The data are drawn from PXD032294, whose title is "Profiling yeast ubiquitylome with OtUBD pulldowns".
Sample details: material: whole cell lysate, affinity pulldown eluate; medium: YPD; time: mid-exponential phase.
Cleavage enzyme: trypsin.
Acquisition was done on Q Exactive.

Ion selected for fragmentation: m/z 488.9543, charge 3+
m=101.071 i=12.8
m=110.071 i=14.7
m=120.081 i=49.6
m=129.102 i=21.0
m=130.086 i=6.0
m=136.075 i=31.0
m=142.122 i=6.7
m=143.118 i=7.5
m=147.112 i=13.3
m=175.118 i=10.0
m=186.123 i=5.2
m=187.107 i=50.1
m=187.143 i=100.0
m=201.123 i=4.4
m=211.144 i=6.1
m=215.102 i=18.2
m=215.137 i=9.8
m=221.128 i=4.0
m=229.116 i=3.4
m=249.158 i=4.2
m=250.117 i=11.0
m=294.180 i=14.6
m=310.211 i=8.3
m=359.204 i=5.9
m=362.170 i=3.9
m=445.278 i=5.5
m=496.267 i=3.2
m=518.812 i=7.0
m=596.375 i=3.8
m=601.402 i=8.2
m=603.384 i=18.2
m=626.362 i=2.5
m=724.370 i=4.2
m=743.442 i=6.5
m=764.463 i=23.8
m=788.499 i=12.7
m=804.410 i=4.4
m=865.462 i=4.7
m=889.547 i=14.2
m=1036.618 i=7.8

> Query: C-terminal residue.
It is lysine (K).

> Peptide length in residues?
Residue count: 13.

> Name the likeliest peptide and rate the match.
TIDVFTGKPLVFK
Confidence: confident, 99%

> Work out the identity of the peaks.
187.143 is a2, 187.107 is internal DV-CO, 120.081 is imm. F, 129.102 is y1-H2O, 603.384 is y5, 215.102 is internal DV, 294.180 is y2, 889.547 is y8, 147.112 is y1, 788.499 is y7, 215.137 is b2, 310.211 is internal PLV, 1036.618 is y9, 518.812 is y9 2+, 211.144 is internal PL, 130.086 is y1-NH3, 445.278 is y8 2+, 186.123 is internal GK, 201.123 is internal ID-CO, 362.170 is internal DVF, 229.116 is internal ID

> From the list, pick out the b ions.
b2.